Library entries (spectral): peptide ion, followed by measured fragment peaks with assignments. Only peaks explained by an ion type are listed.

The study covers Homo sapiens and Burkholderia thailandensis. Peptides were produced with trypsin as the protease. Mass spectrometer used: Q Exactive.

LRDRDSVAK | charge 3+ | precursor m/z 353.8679
112.0870 237 imm. R-NH3
127.0870 196 b2-NH3++
129.1030 999 y1-H2O
130.0870 955 y1-NH3
147.1130 601 y1
218.1500 114 y2
253.1660 84 b2-NH3
258.1440 111 int. SVA
328.6780 611 b5++
348.1940 66 prec-NH3+++
363.1870 90 b6-H2O++
372.1930 548 b6++
421.7290 450 b7++
457.2460 468 b8++
465.2420 66 y8-NH3++
726.3490 105 b6-NH3
ID confidence: highly likely

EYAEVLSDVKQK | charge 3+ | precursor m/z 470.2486
102.0550 267 a1
129.1020 462 y1-H2O
130.0860 77 y1-NH3
136.0760 760 imm. Y
147.1130 154 y1
173.0920 388 int. AE-CO
173.1280 96 int. LS-CO
183.1130 133 int. LS-H2O
185.1650 377 int. VL-CO
201.0870 939 int. AE
201.1230 429 int. LS
207.1130 73 int. YA-CO
211.1080 65 int. EV-H2O
213.1600 149 int. VL
228.1720 54 int. VK
229.1180 148 int. EV
235.1080 51 int. YA
251.6710 131 y4++
257.1610 98 y2-H2O
258.1440 113 y2-NH3
265.1180 428 a2
275.1020 193 b2-H2O
275.1710 156 y2
293.1130 61 b2
300.1550 312 int. AEV
316.1500 72 int. LSD
346.1400 181 b3-H2O
352.7010 277 y6++
403.2660 213 y3
409.2430 451 y7++
449.7700 50 y8-H2O++
458.7760 389 y8++
475.1830 83 b4-H2O
502.3350 281 y4
514.2930 376 y9-H2O++
523.2990 147 y9++
558.8170 228 y10++
617.3630 222 y5
686.3780 49 y6-H2O
687.3740 71 y6-NH3
704.3940 999 y6
817.4790 512 y7
916.5450 140 y8
ID confidence: almost certain

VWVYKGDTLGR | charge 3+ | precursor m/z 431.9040
136.0760 353 imm. Y
158.0930 35 y1-NH3
159.0920 248 imm. W
175.1190 127 y1
187.1440 64 int. TL-CO
215.1400 40 int. TL
232.1410 68 y2
235.1440 268 int. VY-CO
258.1600 584 a2
263.1390 62 int. VY
286.1550 277 b2
292.1650 163 int. YK
345.2240 56 y3
365.2000 82 y7-NH3++
373.7120 398 y7++
446.2740 265 y4
455.2430 320 y8++
504.7780 287 y9++
561.3010 86 y5
589.3050 39 y10-NH3++
597.8170 217 y10++
618.3210 999 y6
746.4150 450 y7
909.4810 289 y8
ID confidence: almost certain

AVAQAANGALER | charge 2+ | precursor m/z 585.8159
101.0720 114 imm. Q
143.1180 590 a2
171.1130 659 b2
175.1190 243 y1
186.0880 39 int. AN
200.1030 465 int. AQ
242.1500 221 b3
271.1400 172 int. AQA
299.1710 34 int. VAQ
304.1620 68 y2
342.1750 64 int. AQAA
370.2090 51 b4
417.2430 86 y3
424.2190 35 b5-NH3
441.2480 68 b5
456.2380 220 y9-H2O++
488.2850 47 y4
545.3050 221 y5
642.3200 35 y6-NH3
659.3470 312 y6
713.3580 43 y7-NH3
730.3840 649 y7
784.3900 43 y8-NH3
801.4220 999 y8
912.4530 86 y9-NH3
929.4840 267 y9
1000.5190 380 y10
ID confidence: almost certain

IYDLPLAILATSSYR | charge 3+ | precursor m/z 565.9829
136.0760 385 imm. Y
175.1200 176 y1
249.1590 281 a2
277.1530 88 b2
282.1810 344 int. PLA
321.1580 95 y2-NH3
392.1820 275 b3
395.2630 180 int. LPLA
425.2170 146 y3
512.2460 312 y4
613.2970 661 y5
666.3210 141 y6-H2O
684.3310 999 y6
715.3990 95 b6
758.4430 101 a7
779.3990 91 y7-H2O
786.4360 266 b7
797.4070 436 y7
899.5290 155 b8
ID confidence: almost certain